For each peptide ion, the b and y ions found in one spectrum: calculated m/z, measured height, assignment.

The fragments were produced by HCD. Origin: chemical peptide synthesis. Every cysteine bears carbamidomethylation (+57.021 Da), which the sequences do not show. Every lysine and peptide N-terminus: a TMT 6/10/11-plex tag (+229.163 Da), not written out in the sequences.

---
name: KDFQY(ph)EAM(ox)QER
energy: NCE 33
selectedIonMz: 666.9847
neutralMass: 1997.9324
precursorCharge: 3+
peakList:
  175.119: 18  # y1
  294.218: 6  # b1^2
  304.162: 3  # y2
  351.731: 100  # b2^2
  425.265: 13  # b3^2
  432.220: 4  # y3
  489.295: 12  # b4^2
  579.255: 1  # y4
  610.810: 7  # b5^2
  650.293: 4  # y5
  675.331: 14  # b6^2
  702.455: 2  # b2
  710.849: 11  # b7^2
  779.335: 1  # y6
  784.367: 4  # b8^2
  848.396: 2  # b9^2
  912.918: 5  # b10^2
  1297.492: 5  # y9

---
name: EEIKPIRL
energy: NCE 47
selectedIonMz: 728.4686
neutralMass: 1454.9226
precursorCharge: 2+
peakList:
  288.203: 12  # y2
  359.213: 48  # b1
  428.303: 4  # y5^2
  479.802: 13  # b4^2
  488.255: 100  # b2
  498.340: 24  # y4
  584.871: 4  # b6^2
  601.339: 37  # b3
  662.921: 4  # b7^2
  855.598: 12  # y5
  968.682: 11  # y6
  1097.724: 7  # y7

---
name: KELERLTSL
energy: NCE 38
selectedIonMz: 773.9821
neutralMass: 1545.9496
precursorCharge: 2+
peakList:
  132.102: 4  # y1
  219.134: 19  # y2
  320.182: 6  # y3
  479.802: 25  # b4^2
  557.853: 100  # b5^2
  587.428: 35  # b1
  589.367: 56  # y5
  614.395: 12  # b6^2
  664.919: 35  # b7^2
  708.435: 48  # b8^2
  716.471: 40  # b2
  718.409: 17  # y6
  829.555: 10  # b3
  831.493: 44  # y7
  958.597: 29  # b4
  960.536: 21  # y8

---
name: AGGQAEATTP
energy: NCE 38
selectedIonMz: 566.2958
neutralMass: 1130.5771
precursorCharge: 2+
peakList:
  116.071: 74  # y1
  217.118: 27  # y2
  301.207: 9  # b1
  358.229: 4  # b2
  415.250: 16  # b3
  543.309: 100  # b4
  614.346: 95  # b5
  743.389: 95  # b6
  814.426: 42  # b7
  915.473: 14  # b8
  1016.521: 3  # b9

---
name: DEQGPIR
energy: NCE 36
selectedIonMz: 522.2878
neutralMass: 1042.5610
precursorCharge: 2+
peakList:
  175.119: 72  # y1
  345.197: 32  # b1
  442.277: 7  # y4
  474.240: 27  # b2
  570.336: 34  # y5
  602.298: 31  # b3
  659.320: 100  # b4
  699.378: 56  # y6
  869.457: 13  # b6

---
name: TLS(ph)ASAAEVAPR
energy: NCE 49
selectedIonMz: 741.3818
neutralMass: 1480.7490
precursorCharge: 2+
peakList:
  175.119: 100  # y1
  272.172: 74  # y2
  331.218: 87  # b1
  343.209: 23  # y3
  442.277: 51  # y4
  444.302: 34  # b2
  571.320: 5  # y5
  713.394: 8  # y7
  871.463: 6  # y9

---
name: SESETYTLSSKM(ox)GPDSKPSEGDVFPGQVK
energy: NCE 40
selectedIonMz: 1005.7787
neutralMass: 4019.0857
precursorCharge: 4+
peakList:
  317.202: 10  # b1
  376.276: 61  # y1
  379.242: 4  # y5^2
  446.245: 17  # b2
  452.776: 3  # y6^2
  475.344: 24  # y2
  533.277: 8  # b3
  603.403: 10  # y3
  660.424: 19  # y4
  662.319: 20  # b4
  757.477: 100  # y5
  763.367: 22  # b5
  836.446: 15  # b11^2
  904.545: 28  # y6
  923.527: 4  # y13^2
  926.430: 20  # b6
  938.474: 3  # b13^2
  967.043: 17  # y14^2
  1003.614: 16  # y7
  1027.478: 20  # b7
  1044.514: 4  # b15^2
  1073.083: 4  # y16^2
  1101.594: 6  # y17^2
  1118.641: 3  # y8
  1140.562: 12  # b8
  1175.662: 8  # y9
  1227.594: 9  # b9
  1488.790: 12  # y12

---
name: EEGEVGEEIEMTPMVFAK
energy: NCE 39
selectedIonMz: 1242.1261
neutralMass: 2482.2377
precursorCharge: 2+
peakList:
  359.213: 37  # b1
  376.276: 63  # y1
  447.313: 52  # y2
  488.255: 39  # b2
  545.277: 19  # b3
  594.381: 62  # y3
  674.319: 100  # b4
  693.450: 21  # y4
  773.388: 42  # b5
  824.490: 4  # y5
  830.409: 22  # b6
  921.543: 76  # y6
  959.452: 35  # b7
  1022.591: 18  # y7
  1088.495: 55  # b8
  1153.631: 10  # y8
  1201.579: 23  # b9
  1282.674: 11  # y9
  1330.621: 33  # b10
  1395.758: 6  # y10
  1461.662: 11  # b11
  1524.800: 2  # y11
  1562.709: 6  # b12
  1653.843: 1  # y12
  1710.864: 3  # y13

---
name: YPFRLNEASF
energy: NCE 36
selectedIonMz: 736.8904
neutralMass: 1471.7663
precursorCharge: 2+
peakList:
  166.086: 18  # y1
  253.118: 17  # y2
  324.155: 1  # y3
  393.234: 70  # b1
  490.286: 4  # b2
  510.795: 5  # b6^2
  575.316: 30  # b7^2
  610.835: 13  # b8^2
  637.355: 16  # b3
  654.351: 19  # b9^2
  793.456: 2  # b4
  836.426: 5  # y7
  906.540: 2  # b5
  983.495: 4  # y8
  1020.583: 3  # b6
  1080.547: 100  # y9
  1149.625: 8  # b7
  1220.662: 3  # b8

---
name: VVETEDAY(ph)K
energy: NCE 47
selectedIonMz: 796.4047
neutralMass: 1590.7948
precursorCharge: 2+
peakList:
  329.239: 100  # b1
  376.276: 43  # y1
  428.307: 28  # b2
  557.350: 23  # b3
  619.305: 6  # y2
  658.397: 5  # b4
  690.343: 11  # y3
  787.440: 4  # b5
  805.369: 3  # y4
  902.467: 7  # b6

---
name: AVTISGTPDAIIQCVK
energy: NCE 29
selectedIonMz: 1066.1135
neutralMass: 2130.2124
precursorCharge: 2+
peakList:
  376.276: 50  # y1
  400.276: 50  # b2
  501.323: 50  # b3
  614.407: 75  # b4
  635.375: 25  # y3
  701.440: 50  # b5
  763.433: 25  # y4
  859.509: 100  # b7
  876.517: 25  # y5
  1060.639: 50  # y7
  1071.588: 50  # b9
  1272.718: 75  # y9
  1430.787: 25  # y11
  1517.819: 50  # y12